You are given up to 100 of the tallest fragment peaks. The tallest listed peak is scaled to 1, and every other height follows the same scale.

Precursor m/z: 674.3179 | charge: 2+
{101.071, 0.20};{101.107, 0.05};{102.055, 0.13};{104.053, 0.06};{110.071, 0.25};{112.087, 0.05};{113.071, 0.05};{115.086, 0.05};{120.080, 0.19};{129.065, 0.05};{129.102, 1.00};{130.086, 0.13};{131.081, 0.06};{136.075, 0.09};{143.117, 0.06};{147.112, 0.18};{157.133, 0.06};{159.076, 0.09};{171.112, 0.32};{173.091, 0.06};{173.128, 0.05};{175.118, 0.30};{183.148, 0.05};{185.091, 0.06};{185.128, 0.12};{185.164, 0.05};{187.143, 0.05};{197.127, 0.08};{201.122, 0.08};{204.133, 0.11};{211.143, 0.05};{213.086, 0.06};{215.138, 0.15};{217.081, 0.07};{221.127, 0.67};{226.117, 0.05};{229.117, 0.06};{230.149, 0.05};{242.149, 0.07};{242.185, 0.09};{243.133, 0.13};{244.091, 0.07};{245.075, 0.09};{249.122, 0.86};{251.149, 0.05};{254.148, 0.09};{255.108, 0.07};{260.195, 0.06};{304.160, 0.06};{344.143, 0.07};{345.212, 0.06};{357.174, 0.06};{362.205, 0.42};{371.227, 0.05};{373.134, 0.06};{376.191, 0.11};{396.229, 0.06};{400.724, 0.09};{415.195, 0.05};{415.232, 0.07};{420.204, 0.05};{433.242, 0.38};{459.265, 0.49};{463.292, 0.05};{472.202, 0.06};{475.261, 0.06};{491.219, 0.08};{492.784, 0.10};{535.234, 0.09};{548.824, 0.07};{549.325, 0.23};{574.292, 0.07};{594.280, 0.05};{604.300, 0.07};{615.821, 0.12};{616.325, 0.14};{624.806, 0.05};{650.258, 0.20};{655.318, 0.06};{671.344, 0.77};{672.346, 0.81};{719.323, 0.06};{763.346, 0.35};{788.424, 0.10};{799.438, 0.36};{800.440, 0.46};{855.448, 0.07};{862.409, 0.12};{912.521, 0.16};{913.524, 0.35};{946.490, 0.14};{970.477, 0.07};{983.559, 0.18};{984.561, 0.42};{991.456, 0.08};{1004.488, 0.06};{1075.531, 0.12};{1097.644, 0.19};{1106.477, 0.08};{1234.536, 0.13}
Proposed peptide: IGADEVIDDTDGK
How sure: 0.90
PTMs: none; Elemental formula: C55H90N14O25; From protein: Peptidyl-prolyl cis-trans isomerase (PPIL4, A0A671TWW6)
Fragment annotation:
147.11 y1
204.13 y2
420.20 y4
535.23 y5
650.26 y6
763.35 y7
862.41 y8
991.46 y9
1106.48 y10
1234.54 y12
171.11 b2
242.15 b3
357.17 b4
129.10 y1-H2O
130.09 y1-NH3
143.12 a2
101.11 immonium K
102.06 immonium E
Likely also present: ASLEGTLAETQAR (2+), giving b2 159.08, y1 175.12, y4 475.26, y5 604.30, y7 788.42, y9 946.49, y10 1075.53

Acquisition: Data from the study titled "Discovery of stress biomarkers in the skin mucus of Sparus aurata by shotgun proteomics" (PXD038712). Species of origin: Sparus aurata. Experimental condition: material: skin mucus; treatment: hypoxia. Peptides were generated by digestion with trypsin. MS/MS acquired on Q Exactive.